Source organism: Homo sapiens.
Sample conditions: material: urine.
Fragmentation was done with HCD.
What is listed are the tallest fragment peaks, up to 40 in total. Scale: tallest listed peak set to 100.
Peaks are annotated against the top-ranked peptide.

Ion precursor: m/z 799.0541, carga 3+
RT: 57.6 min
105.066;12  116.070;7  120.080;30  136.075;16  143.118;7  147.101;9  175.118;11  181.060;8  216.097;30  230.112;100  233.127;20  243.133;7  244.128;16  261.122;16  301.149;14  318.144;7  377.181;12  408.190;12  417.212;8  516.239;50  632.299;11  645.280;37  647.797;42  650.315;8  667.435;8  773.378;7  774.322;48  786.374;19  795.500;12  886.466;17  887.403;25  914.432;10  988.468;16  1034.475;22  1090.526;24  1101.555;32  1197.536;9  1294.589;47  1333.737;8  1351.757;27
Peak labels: {"175.12": "y1 +R", "516.24": "y4 +PED", "645.28": "y5 +E", "774.32": "y6 +E", "887.40": "y7 +L", "1034.48": "y8 +F", "1197.54": "y9 +Y", "1294.59": "y10 +P", "647.80": "y10++", "1090.53": "y19++", "216.10": "b2 +SQ", "632.30": "b6", "988.47": "b10", "1101.56": "b11 +L", "233.13": "internal PY-CO", "243.13": "internal LE", "261.12": "internal PY", "318.14": "internal PGY", "377.18": "internal GYVG", "408.19": "internal PYF", "417.21": "internal PGYV", "650.32": "internal PYFLE", "120.08": "imm(F)", "136.08": "imm(Y)"}
Top candidate: SQPGYVGLEGLPYFLEEPEDR [firm]
PTMs: none
Monoisotopic mass: 2394.1380 Da
Error: +1.0 ppm
Share of listed intensity explained: 66%
Cleavages seen: 11 of 20
Order not fixed by the main ion series: S1-Q2, P3-V6, G7-G10, P18-D20